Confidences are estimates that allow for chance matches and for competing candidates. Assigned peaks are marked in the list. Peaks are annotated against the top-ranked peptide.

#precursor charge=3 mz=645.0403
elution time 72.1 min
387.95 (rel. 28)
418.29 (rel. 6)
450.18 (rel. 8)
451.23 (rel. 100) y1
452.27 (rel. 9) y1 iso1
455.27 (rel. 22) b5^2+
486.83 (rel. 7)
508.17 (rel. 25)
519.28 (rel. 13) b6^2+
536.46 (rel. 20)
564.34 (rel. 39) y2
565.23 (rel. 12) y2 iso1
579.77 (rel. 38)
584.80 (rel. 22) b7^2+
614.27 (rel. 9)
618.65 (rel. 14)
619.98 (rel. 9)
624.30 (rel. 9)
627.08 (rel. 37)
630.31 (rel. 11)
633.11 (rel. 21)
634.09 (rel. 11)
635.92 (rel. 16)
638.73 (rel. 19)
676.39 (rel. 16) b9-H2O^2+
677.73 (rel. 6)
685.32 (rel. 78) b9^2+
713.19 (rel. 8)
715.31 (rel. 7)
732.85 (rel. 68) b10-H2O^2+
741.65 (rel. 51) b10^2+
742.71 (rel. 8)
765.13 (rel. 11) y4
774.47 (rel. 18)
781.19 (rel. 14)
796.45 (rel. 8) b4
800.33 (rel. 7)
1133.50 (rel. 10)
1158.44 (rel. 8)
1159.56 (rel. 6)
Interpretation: (tmtpro)-NTLYLQMNSLK(tmtpro)
Confidence: confident
PTMs: a TMTpro tag on the N-terminus and a TMTpro tag on K11
Formula: C74[13C]14H147N17[15N]4O24S
Theoretical neutral mass: 1932.1000 Da
Error: -0.5 ppm
Intensity explained: 54%
Backbone bonds with an ion: 6 of 10
Species: Homo sapiens
Order taken from the database: N1-Y4, N8-S9

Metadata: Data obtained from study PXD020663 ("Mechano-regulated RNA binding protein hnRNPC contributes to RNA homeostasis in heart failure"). Material from Homo sapiens was analysed. Digestion of the proteins employed trypsin. Precursors were fragmented using CID; instrument: Orbitrap Fusion Lumos. Fragment tolerance: 0.5 m/z.